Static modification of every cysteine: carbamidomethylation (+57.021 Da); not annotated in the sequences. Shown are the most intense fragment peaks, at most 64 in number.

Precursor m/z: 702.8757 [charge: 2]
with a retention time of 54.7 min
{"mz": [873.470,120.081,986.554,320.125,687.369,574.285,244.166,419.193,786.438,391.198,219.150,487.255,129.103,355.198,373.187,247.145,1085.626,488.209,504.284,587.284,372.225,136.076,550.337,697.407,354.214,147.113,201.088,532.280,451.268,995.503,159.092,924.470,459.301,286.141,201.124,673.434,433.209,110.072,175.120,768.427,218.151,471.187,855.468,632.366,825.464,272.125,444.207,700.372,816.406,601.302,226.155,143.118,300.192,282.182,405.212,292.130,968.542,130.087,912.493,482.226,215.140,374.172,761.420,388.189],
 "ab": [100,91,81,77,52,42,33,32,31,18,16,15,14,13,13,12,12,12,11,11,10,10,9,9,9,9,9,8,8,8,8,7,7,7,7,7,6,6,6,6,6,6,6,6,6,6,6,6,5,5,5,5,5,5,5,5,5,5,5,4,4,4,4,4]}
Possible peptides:
- GDFVLSVLSDQPK | 0.99
Modifications: none
Monoisotopic mass: 1403.7296 Da
Precursor mass error: +5.1 ppm
Intensity explained: 78%
Backbone bonds with an ion: 10 of 12
Species: Homo sapiens
Stretches of unproven order: G1-F3
Peak annotations: Imm-F at 120.081, y1-H2O at 129.103, y1-NH3 at 130.087, y1 at 147.113, internal LS at 201.124, internal FV-CO at 219.150, y2-H2O at 226.155, y2 at 244.166, internal FV at 247.145, internal VLS-H2O at 282.182, a3 at 292.130, internal VLS at 300.192, b3 at 320.125, y3-H2O at 354.214, y3-NH3 at 355.198, y3 at 372.225, a4 at 391.198, b4 at 419.193, internal LSDQ at 444.207, y4 at 487.255, a5 at 504.284, b5 at 532.280, y5 at 574.285, b6-H2O at 601.302, y6 at 687.369, b7-H2O at 700.372, y7-H2O at 768.427, y7 at 786.438, y8-H2O at 855.468, y8 at 873.470, y9-H2O at 968.542, y9 at 986.554, y10 at 1085.626

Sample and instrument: Sample species: Homo sapiens. Precursors were fragmented using HCD.